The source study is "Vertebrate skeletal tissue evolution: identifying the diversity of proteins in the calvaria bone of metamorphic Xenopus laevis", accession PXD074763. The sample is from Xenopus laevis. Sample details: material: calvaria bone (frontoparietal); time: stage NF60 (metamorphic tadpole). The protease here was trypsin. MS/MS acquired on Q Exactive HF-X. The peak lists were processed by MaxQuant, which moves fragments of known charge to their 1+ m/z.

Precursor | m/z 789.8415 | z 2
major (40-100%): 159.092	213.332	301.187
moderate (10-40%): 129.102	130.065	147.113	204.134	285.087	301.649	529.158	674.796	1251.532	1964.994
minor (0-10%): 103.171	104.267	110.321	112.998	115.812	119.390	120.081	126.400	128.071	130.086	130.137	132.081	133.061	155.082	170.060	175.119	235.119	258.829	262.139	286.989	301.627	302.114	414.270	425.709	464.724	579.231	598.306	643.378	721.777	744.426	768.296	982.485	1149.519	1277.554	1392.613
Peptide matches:
1) WDEDEC(+57.02)TTQLPGK (0.99)
Modified residues: carbamidomethylation on C6; Formula: C66H99N17O26S; Mass error: +1.1 ppm; Intensity explained: 43%; Bonds covered: 7 of 12; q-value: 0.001; Source protein: Fibrillin-2 (fbn3.L, A0A1L8HW58); Residues: 960-972; Protein's organism: Xenopus laevis
Peaks accounted for: 301.187: y3+, 159.092: imm W, 204.134: y2+, 129.102: y1-H2O+, 147.113: y1+, 414.270: y4+, 302.114: b2+, 155.082: int. PG, 130.086: y1-NH3+, 643.378: y6+, 744.426: y7+